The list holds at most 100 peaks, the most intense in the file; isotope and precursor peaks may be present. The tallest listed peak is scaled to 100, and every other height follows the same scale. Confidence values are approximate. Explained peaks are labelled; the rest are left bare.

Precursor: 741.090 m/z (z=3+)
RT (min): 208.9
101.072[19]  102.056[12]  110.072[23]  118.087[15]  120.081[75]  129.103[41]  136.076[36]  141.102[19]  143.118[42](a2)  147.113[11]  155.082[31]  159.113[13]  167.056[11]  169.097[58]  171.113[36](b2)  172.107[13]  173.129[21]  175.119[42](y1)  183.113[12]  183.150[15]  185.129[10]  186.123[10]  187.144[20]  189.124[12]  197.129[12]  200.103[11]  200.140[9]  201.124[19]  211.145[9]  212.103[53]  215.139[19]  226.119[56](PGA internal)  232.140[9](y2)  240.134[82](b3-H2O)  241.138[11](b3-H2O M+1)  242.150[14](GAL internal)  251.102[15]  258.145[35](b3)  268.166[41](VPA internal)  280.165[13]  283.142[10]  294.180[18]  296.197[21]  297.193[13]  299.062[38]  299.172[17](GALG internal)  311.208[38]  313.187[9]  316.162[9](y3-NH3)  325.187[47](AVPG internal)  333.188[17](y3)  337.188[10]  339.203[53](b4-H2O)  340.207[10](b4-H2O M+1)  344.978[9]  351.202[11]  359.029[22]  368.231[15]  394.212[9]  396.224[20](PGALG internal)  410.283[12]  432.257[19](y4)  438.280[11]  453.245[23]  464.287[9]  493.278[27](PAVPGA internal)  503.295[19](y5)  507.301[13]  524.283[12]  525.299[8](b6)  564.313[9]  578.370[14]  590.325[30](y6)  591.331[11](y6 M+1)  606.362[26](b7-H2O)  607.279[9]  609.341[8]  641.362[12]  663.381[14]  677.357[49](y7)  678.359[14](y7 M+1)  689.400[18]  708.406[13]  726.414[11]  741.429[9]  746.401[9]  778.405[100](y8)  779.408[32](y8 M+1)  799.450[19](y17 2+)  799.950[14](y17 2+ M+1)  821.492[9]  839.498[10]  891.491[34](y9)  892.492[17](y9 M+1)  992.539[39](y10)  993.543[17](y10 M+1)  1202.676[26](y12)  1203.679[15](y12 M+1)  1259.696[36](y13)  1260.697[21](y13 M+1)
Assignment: GLSVPAVPGALGPLTITSSAVTGR (0.99)
PTMs: none; Bonds covered: 16 of 23; Precursor neutral mass: 2220.248 Da

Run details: Sample: Homo sapiens. The sample: material: peripheral blood mononuclear cells; treatment: inflammatory stimulation plus dexamethasone; extract: nuclear proteins; method: Q Exactive LC-MS/MS. How were the ions fragmented? By HCD.